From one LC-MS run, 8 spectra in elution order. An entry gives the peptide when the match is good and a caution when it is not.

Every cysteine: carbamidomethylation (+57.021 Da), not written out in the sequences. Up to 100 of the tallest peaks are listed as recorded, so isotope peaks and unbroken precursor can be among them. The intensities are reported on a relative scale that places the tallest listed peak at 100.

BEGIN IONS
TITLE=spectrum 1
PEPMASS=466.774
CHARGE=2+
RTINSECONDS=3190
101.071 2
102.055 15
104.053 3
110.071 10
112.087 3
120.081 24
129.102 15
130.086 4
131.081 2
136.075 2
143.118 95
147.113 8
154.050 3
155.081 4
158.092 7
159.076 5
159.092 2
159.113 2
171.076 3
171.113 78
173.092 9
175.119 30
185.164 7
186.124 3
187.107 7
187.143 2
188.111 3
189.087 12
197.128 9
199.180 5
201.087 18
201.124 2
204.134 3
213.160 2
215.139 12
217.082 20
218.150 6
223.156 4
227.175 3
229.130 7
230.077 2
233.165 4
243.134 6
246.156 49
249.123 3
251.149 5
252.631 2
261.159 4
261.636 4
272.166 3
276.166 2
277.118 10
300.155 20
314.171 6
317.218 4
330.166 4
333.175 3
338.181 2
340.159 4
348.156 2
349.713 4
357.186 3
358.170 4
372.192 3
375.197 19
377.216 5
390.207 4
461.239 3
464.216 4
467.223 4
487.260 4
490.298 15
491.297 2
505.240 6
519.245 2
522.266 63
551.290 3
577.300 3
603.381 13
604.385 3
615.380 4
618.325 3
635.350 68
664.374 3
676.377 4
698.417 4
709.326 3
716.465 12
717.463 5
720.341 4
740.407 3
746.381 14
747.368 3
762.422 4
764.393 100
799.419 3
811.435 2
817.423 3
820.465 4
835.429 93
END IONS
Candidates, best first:
1. SELLLTTR [90%]
Peak labels:
y1	175.119
y2	276.166
y3	377.216
y4	490.298
y5	603.381
y6	716.465
b2	217.082
b3	330.166
y1-17	158.092
a2	189.087
Imm-E	102.055
Imm-R-17	112.087
y4 M+1	491.297
y5 M+1	604.385
y6 M+1	717.463
Likely interfering peptide: HISEQNLLMDAK, 3+, precursor 466.91. Ions: y1 147.113, y2 218.150, b2 251.149, y3 333.175, b3 338.181, y4 464.216, b4 467.223, y5 577.300, b6 709.326

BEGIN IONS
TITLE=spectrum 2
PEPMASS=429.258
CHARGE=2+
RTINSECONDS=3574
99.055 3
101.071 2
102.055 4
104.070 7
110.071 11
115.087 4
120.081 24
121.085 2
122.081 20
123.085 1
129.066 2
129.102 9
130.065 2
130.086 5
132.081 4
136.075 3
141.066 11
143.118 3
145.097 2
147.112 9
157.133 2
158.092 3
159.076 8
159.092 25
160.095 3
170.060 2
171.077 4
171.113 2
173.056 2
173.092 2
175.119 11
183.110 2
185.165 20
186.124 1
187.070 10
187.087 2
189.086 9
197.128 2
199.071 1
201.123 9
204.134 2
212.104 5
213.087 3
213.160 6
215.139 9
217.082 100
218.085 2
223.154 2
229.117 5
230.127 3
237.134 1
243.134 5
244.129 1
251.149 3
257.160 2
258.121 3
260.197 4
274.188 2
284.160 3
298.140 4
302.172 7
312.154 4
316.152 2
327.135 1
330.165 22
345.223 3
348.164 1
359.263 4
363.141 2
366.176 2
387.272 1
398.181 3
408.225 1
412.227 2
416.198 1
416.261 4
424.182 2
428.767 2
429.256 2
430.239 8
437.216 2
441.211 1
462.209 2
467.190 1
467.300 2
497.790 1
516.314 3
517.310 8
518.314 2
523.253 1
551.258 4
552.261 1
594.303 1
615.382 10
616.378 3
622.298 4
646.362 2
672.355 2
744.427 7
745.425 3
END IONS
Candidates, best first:
1. IEVELVR [90%]
Peak labels:
y1	175.119
y2	274.188
y3	387.272
y4	516.314
y5	615.382
y6	744.427
b2	243.134
y1-17	158.092
y2-17	257.160
a2	215.139
p^2	429.256
Imm-E	102.055
y6 M+1	745.425

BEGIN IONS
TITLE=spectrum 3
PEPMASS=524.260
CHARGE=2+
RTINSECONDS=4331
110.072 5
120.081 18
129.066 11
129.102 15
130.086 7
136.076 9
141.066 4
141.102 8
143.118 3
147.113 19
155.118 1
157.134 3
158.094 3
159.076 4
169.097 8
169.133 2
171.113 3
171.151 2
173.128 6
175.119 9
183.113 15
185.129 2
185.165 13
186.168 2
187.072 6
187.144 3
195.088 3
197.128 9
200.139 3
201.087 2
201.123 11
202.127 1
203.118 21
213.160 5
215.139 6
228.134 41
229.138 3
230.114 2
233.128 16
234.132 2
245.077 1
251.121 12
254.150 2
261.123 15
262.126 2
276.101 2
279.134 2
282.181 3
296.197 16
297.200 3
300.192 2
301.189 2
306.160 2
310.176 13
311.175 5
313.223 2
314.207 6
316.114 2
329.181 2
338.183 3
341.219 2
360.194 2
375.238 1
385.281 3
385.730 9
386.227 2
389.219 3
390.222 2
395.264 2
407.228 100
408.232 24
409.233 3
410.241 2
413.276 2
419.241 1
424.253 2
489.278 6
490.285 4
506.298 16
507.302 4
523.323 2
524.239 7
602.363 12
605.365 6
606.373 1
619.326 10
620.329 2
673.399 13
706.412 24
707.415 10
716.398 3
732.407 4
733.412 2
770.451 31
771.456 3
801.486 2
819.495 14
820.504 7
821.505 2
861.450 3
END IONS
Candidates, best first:
1. ADEIEALMR [85%]
2. something else [15%]
Peak labels:
y1	175.119
y2	306.160
y3	419.241
y5	619.326
y6	732.407
y7	861.450
b2	187.072
b3	316.114
y1-17	158.094
a2	159.076
y5 M+1	620.329
y6 M+1	733.412
Likely interfering peptide: GAVLTVVPYK, 2+, precursor 523.82. Ions: b2 129.066, y1 147.113, b3 228.134, y2 310.176, b4 341.219, y3 407.228, y4 506.298, y5 605.365, y6 706.412, y7 819.495

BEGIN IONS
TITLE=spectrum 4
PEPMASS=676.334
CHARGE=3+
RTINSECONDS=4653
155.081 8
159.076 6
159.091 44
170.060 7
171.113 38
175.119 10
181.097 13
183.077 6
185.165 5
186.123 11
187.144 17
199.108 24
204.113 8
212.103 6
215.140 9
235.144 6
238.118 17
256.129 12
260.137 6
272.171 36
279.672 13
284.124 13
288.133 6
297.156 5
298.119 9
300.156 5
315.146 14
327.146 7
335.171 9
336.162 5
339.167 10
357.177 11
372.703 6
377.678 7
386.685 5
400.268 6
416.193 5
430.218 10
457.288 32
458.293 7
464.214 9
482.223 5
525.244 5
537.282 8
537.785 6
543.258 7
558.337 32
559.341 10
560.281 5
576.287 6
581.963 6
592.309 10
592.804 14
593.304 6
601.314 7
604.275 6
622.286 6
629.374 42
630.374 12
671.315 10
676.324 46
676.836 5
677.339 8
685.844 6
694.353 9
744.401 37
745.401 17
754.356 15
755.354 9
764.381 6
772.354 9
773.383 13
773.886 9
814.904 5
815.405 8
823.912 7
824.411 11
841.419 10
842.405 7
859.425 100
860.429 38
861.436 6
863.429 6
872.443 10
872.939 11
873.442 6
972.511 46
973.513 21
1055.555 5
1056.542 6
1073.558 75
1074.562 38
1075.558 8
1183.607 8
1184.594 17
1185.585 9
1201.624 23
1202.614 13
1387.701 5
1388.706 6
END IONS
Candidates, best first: unknown

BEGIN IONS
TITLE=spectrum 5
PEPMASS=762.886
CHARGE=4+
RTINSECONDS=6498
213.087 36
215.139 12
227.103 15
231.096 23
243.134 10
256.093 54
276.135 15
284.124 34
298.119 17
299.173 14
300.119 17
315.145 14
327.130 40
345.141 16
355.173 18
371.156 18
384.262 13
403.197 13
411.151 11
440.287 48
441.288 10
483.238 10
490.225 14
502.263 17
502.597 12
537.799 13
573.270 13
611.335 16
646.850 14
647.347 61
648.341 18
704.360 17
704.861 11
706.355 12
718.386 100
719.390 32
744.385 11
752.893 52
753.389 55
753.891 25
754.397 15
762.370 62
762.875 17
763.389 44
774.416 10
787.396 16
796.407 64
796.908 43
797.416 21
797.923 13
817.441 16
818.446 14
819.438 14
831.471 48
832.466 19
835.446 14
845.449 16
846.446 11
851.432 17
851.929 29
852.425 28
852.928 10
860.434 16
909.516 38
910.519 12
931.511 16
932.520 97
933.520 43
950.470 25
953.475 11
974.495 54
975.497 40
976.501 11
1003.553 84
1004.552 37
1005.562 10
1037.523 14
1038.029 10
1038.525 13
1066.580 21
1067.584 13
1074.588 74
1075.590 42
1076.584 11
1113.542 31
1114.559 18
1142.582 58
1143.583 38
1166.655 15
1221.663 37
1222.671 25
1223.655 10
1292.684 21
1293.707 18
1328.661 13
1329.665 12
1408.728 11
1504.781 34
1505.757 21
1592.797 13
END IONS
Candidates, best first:
1. AKLEFQGAEPAWQSPDAFAATIASEQKR selected as M+1 [90%]
Peak labels:
y5	647.347
y6	718.386
y7	831.471
y8	932.520
y9	1003.553
y10	1074.588
y10^2	537.799
y11	1221.663
y11^2	611.335
y12	1292.684
y12^2	646.850
y13^2	704.360
y14	1504.781
y14^2	752.893
y14^3	502.263
y15^2	796.407
y16^2	860.434
y17^2	953.475
y19^2	1037.523
b7	774.416
b8	845.449
b9	974.495
b11	1142.582
b12	1328.661
y14-17^2	744.385
y15-18^2	787.396
y16-18^2	851.432
y16-17^2	851.929
internal-PD	213.087
internal-TI	215.139
internal-EP	227.103
internal-LE	243.134
internal-FQ	276.135
internal-PDA	284.124
internal-SPD	300.119
internal-WQ	315.145
internal-SEQ-18	327.130
internal-SEQ	345.141
internal-PAW	355.173
internal-SPDA	371.156
internal-PAWQ	483.238
internal-PDAFAA	573.270
y14^3 M+1	502.597
y13^2 M+1	704.861
y6 M+1	719.390
y14^2 M+1	753.389
y14^2 M+2	753.891
y14^2 M+3	754.397
y15^2 M+1	796.908
y15^2 M+2	797.416
y15^2 M+3	797.923
b8 M+1	846.446
y16-17^2 M+1	852.425
y16-17^2 M+2	852.928
y8 M+1	933.520
b9 M+1	975.497
b9 M+2	976.501
y9 M+1	1004.552
y9 M+2	1005.562
y19^2 M+1	1038.029
y19^2 M+2	1038.525
y10 M+1	1075.590
y10 M+2	1076.584
b11 M+1	1143.583
y11 M+1	1222.671
b12 M+1	1329.665

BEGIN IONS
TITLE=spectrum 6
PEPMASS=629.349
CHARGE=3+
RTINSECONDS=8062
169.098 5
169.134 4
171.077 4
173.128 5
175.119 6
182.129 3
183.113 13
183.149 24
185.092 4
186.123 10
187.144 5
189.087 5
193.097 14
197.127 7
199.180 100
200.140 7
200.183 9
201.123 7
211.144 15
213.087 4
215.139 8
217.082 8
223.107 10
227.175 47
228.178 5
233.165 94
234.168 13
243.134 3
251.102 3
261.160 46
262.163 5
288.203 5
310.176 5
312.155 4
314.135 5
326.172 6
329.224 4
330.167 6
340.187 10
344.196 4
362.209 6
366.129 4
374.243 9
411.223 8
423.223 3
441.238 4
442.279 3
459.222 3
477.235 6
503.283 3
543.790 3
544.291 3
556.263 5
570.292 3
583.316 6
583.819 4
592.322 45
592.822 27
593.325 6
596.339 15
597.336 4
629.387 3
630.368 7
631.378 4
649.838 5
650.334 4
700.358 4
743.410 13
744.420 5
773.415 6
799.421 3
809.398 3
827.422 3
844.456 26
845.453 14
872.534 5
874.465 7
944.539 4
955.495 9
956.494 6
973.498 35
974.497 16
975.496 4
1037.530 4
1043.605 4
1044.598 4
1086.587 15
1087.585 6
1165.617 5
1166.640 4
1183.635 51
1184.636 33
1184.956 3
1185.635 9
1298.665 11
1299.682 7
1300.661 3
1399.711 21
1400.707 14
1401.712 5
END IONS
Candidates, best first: no confident match

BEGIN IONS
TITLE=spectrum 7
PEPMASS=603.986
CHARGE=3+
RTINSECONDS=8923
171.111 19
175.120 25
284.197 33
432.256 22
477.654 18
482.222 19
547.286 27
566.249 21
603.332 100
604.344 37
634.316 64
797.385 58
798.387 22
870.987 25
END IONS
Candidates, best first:
1. IGLLLDMSGLYSDVTGR [90%]
Peak labels:
y1	175.120
y4	432.256
y5	547.286
y6	634.316
y7	797.385
b2	171.111
b3	284.197
y7 M+1	798.387

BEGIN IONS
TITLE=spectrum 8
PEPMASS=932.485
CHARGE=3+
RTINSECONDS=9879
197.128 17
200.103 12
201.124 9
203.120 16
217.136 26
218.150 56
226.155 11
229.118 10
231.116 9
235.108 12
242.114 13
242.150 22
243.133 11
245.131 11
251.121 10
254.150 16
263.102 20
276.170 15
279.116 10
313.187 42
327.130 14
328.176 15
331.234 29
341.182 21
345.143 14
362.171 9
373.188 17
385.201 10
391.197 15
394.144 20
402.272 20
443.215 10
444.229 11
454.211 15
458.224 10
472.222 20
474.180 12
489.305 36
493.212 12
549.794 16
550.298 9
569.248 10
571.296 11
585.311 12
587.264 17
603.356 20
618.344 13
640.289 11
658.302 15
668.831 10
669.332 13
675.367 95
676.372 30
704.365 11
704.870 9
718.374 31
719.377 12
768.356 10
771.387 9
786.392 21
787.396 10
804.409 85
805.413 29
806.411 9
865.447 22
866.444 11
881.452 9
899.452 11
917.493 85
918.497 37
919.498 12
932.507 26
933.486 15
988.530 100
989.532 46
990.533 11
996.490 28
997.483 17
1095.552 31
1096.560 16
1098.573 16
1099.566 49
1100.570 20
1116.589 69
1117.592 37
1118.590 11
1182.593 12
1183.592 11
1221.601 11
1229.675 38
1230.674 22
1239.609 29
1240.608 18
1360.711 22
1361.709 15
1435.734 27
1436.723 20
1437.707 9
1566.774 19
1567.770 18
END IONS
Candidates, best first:
1. GLICLTLTAERCRQLELYPM(+15.99)VSR [35%]
2. something else [65%]
Peak labels:
y6	768.356
y7	881.452
y11^2	704.365
b4	444.229
y22-18^2	1360.711
y11^2 M+1	704.870

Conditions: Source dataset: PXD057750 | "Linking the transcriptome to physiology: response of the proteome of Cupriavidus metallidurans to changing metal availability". The sample analysed here came from Cupriavidus metallidurans CH34. Recorded for this sample: medium: Tris-buffered mineral salt medium with sodium gluconate. Digest: trypsin. Precursors were fragmented using HCD; instrument: Orbitrap Exploris 480.